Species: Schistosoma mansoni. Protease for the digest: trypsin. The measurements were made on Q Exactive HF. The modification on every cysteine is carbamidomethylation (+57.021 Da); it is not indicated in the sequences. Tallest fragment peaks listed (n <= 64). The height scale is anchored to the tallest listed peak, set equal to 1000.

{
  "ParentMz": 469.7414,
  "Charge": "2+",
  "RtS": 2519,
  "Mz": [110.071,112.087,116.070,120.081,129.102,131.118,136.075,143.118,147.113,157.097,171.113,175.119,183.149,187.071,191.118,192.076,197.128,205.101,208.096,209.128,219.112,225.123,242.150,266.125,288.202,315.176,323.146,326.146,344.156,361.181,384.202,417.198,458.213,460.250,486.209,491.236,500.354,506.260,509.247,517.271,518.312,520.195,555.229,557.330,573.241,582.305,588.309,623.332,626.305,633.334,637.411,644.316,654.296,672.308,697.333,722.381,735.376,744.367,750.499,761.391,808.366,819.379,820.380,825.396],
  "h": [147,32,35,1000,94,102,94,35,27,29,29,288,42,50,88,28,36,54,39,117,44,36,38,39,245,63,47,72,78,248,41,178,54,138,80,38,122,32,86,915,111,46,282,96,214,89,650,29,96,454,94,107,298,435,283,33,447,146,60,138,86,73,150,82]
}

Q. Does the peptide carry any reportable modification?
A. Yes. Mods: oxidation on M5.

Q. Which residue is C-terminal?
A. Residue: arginine (R).

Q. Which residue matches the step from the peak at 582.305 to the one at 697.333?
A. The step is 115.028; aspartate (D) has residue mass 115.027 and matches it.

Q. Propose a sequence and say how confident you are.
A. LQDFM[Oxidation]LR (0.99)

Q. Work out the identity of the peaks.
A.
R-NH3 immonium: 112.087
F immonium: 120.081
y1: 175.119
b2-NH3: 225.123
b2: 242.150
y2: 288.202
y4: 582.305
y5-CH4SO: 633.334
y5: 697.333
y6-CH4SO: 761.391
y6-NH3: 808.366
y6: 825.396

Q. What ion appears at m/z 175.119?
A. The peak at m/z 175.119 is y1: the last residue (R), charge 1+.

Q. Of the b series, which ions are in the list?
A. b2.